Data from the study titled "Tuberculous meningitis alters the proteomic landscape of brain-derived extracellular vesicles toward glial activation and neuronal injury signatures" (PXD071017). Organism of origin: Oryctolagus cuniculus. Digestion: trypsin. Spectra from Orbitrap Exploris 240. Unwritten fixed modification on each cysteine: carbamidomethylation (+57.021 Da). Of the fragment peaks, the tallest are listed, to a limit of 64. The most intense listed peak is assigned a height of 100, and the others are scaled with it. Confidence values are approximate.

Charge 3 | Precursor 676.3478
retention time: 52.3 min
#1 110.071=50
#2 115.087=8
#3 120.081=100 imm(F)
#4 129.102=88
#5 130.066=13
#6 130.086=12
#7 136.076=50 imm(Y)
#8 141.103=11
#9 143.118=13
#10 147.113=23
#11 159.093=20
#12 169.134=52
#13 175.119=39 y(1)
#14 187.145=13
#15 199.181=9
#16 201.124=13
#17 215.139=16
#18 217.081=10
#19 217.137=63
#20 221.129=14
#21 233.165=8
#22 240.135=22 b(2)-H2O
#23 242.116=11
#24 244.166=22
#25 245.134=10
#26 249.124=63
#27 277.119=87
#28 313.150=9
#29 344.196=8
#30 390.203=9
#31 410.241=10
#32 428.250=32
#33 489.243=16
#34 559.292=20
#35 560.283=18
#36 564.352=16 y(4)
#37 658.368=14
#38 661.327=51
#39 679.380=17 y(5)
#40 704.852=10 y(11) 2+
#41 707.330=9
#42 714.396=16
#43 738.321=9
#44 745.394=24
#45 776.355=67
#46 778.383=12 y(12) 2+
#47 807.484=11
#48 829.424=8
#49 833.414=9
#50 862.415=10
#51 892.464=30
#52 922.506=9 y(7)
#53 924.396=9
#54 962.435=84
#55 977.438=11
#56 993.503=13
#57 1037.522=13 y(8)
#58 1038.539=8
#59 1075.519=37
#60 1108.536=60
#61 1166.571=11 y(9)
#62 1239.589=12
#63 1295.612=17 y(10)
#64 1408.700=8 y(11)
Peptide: EKLTFLEEDDKDLYLR [firm, 99%]
Mods: none
Measured neutral mass: 2026.022 Da
Likely interfering peptide: FEIWDTAGQER/2 at m/z 676.32, with b(2) at 277.12, b(3) at 390.20, y(4) at 489.24, y(5) at 560.28, y(6) at 661.33, y(7) at 776.36, y(8) at 962.44, y(9) at 1075.52